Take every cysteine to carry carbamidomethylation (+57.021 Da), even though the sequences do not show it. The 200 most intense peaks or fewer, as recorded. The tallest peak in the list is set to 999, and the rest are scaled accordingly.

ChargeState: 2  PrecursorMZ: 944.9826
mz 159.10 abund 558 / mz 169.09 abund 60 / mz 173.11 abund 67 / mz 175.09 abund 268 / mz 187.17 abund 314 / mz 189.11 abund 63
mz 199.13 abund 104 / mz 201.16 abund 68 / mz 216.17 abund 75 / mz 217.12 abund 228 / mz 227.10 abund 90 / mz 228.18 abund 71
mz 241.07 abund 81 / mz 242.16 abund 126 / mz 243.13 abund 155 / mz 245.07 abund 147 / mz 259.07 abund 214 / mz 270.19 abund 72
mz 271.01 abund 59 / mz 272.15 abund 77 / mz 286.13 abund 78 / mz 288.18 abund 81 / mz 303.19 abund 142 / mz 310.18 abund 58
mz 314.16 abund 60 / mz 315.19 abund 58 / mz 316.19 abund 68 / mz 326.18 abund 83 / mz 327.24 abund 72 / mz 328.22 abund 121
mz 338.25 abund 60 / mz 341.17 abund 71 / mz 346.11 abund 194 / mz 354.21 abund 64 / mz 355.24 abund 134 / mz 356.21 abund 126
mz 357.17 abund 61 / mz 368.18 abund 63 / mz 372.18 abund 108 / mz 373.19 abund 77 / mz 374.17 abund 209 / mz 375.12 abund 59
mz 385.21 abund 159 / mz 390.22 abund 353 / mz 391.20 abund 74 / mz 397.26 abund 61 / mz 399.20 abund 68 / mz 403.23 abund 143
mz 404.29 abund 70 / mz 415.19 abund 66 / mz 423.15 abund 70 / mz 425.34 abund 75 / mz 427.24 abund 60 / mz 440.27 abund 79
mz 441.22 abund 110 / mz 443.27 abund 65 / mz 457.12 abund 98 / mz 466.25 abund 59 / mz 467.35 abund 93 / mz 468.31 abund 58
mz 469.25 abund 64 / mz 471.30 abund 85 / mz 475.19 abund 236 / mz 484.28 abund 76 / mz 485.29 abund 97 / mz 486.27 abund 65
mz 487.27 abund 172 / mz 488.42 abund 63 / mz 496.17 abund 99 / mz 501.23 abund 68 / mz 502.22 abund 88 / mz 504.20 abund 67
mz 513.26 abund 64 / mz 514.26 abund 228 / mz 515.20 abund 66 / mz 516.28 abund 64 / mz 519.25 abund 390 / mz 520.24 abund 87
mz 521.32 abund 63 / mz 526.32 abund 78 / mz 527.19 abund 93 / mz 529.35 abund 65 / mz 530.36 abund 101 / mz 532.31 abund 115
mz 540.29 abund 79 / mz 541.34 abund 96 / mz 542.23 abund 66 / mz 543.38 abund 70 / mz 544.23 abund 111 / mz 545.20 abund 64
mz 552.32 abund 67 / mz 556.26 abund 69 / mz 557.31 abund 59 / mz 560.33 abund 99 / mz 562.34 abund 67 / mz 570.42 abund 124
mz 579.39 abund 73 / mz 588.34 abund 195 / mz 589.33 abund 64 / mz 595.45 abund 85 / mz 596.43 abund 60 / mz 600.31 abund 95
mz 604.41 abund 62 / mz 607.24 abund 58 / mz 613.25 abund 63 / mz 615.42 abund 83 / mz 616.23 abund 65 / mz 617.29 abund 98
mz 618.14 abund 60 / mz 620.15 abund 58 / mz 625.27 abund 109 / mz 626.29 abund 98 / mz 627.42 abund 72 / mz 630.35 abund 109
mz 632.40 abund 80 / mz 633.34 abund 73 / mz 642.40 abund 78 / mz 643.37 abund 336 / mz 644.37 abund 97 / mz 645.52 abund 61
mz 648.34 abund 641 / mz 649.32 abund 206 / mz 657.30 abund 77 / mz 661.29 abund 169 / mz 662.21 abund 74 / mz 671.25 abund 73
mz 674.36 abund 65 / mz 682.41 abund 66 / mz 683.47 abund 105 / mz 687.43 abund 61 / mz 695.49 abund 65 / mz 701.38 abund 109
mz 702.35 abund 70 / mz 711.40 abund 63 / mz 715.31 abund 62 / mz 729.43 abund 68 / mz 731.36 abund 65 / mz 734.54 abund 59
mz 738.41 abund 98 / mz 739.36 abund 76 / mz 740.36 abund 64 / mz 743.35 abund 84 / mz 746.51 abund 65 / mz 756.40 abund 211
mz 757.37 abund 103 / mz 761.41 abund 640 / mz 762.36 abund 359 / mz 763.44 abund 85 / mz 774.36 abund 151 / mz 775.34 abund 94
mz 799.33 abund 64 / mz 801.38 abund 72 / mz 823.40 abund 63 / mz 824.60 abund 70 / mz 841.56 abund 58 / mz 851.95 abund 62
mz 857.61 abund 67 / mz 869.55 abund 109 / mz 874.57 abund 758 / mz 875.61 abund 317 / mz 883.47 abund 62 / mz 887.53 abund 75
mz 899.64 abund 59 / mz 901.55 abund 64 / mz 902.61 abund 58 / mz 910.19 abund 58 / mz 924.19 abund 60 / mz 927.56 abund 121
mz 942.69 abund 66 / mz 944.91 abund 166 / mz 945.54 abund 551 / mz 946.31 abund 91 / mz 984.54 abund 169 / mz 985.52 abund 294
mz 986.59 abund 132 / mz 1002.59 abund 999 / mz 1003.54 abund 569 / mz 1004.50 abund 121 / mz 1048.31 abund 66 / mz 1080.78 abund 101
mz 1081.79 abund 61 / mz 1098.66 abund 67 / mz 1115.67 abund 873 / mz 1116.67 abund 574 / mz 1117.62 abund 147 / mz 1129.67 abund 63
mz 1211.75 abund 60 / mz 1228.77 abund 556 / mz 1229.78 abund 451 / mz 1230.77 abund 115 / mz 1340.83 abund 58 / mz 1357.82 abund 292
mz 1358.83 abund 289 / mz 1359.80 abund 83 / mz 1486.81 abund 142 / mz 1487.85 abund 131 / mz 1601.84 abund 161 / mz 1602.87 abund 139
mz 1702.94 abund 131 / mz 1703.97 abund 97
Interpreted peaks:
- 175.09: y1 +R
- 303.19: y2 +Q
- 390.22: y3 +S
- 519.25: y4 +E
- 648.34: y5 +E
- 761.41: y6 +I
- 874.57: y7 +L
- 1002.59: y8 +Q
- 1115.67: y9 +L
- 1228.77: y10 +L
- 1357.82: y11 +E
- 1486.81: y12 +E
- 1601.84: y13 +D
- 1702.94: y14 +T
- 187.17: b2 +SV
- 288.18: b3 +T
- 403.23: b4 +D
- 532.31: b5 +E
- 661.29: b6 +E
- 774.36: b7 +L
- 887.53: b8 +L
- 630.35: y5-H2O
- 984.54: y8-H2O
- 985.52: y8-NH3
- 1098.66: y9-NH3
- 1211.75: y10-NH3
- 1340.83: y11-NH3
- 169.09: b2-H2O
- 270.19: b3-H2O
- 385.21: b4-H2O
- 514.26: b5-H2O
- 643.37: b6-H2O
- 756.40: b7-H2O
- 869.55: b8-H2O
- 159.10: a2
- 504.20: a5
- 746.51: a7
- 391.20: y3 iso1
- 515.20: b5-H2O iso1
- 520.24: y4 iso1
- 644.37: b6-H2O iso1
- 649.32: y5 iso1
- 662.21: b6 iso1
- 757.37: b7-H2O iso1
- 762.36: y6 iso1
- 775.34: b7 iso1
- 875.61: y7 iso1
- 986.59: y8-NH3 iso1
- 1003.54: y8 iso1
- 1116.67: y9 iso1
- 1229.78: y10 iso1
- 1358.83: y11 iso1
- 1487.85: y12 iso1
- 1602.87: y13 iso1
- 1703.97: y14 iso1
Top candidate: SVTDEELLQLIEESQR
Reliability: confident
Mods: none; Formula: C79H133N21O32; Monoisotopic mass: 1887.9426 Da; Explained intensity: 52%; Backbone bonds with an ion: 14 of 15; Taxon: Trypanosoma brucei; Residues whose order the peaks leave open: S1-V2

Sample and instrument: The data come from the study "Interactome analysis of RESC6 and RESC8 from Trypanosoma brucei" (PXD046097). Source organism: Trypanosoma brucei. The sample: strain: procyclic form 29-13; material: mitochondrial extract; extract: streptavidin pulldown of biotinylated proteins; genotype: parental (no TurboID). Protease used: trypsin. Tandem mass spectra were obtained on Orbitrap Fusion Lumos by means of HCD fragmentation. Fragments were measured at unit resolution, so match them within 0.5 m/z.